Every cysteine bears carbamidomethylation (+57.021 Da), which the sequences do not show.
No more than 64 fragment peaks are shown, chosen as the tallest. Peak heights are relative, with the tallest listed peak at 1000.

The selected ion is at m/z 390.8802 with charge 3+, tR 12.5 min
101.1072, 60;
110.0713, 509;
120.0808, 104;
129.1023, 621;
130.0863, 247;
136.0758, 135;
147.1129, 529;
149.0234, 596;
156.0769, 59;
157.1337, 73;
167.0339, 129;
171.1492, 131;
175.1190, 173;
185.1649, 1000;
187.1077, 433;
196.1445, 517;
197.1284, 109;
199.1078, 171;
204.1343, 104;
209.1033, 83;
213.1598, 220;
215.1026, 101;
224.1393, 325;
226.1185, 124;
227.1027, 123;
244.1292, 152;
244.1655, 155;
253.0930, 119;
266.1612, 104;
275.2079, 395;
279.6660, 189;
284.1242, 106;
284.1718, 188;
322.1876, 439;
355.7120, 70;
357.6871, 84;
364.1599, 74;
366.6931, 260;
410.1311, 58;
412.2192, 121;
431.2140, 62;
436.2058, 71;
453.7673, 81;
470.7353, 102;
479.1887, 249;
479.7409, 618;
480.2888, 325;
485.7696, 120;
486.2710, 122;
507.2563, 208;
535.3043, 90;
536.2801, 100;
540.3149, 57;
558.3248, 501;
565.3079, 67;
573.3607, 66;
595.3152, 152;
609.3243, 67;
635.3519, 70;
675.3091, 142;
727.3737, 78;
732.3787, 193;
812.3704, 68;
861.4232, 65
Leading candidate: LVPEHDPVHK
How sure: high, 99%
Modified residues: none
Formula: C53H83N15O15
Matched intensity: 45%
Cleavages seen: 7 of 9
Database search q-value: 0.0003
Measured neutral mass: 1169.619 Da
Annotation: Imm-K = 101.11; Imm-H = 110.07; y1-H2O = 129.10; y1-NH3 = 130.09; y1 = 147.11; a2 = 185.16; b2 = 213.16; y2-H2O = 266.16; y2 = 284.17; y6-H2O++ = 357.69; int. PEH = 364.16; y6++ = 366.69; y7++ = 431.21; y8-H2O++ = 470.74; int. PEHD = 479.19; y8++ = 479.74; y4 = 480.29; y5 = 595.32; int. PEHDPV = 675.31; y6 = 732.38; y7 = 861.42

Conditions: Digestion of the proteins employed trypsin. Spectra from Orbitrap Exploris 480, fragmentation method HCD.